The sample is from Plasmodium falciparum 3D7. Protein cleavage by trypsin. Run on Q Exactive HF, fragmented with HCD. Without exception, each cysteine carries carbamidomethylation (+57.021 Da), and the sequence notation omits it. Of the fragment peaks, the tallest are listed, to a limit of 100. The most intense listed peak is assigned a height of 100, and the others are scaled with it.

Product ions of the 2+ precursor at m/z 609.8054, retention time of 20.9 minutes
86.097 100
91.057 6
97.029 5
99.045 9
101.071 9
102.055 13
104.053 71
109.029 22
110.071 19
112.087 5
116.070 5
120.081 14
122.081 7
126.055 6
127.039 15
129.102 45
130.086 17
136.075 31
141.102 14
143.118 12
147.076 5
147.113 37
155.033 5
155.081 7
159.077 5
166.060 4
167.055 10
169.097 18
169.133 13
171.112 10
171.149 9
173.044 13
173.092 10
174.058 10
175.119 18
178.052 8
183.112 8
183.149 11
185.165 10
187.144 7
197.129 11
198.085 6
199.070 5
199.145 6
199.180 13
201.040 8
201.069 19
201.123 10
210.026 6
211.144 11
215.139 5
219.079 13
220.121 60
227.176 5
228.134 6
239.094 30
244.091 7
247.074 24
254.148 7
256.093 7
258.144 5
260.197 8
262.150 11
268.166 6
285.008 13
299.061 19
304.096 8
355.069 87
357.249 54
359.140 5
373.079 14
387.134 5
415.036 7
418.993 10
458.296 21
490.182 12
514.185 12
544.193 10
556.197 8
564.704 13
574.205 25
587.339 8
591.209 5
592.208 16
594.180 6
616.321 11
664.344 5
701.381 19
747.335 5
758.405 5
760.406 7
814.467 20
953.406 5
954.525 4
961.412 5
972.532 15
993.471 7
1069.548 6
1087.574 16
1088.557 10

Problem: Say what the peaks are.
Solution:
147.11 → y1 +K
260.20 → y2 +I
357.25 → y3 +P
458.30 → y4 +T
587.34 → y5 +E
701.38 → y6 +N
814.47 → y7 +L
972.53 → y9 +GT
247.07 → b2 +MD
304.10 → b3 +G
129.10 → y1-H2O
130.09 → y1-NH3
954.53 → y9-H2O
1069.55 → y10-H2O
387.13 → b4-H2O
219.08 → a2
86.10 → immonium L/I
102.06 → immonium E
104.05 → immonium M

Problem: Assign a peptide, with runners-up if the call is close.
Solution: MDGTLNETPIK, near certain

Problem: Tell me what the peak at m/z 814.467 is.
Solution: That's y7 at m/z 814.467, in other words the last 7 residues (LNETPIK), charge 1+.

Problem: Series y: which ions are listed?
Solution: y1, y2, y3, y4, y5, y6, y7 and y9.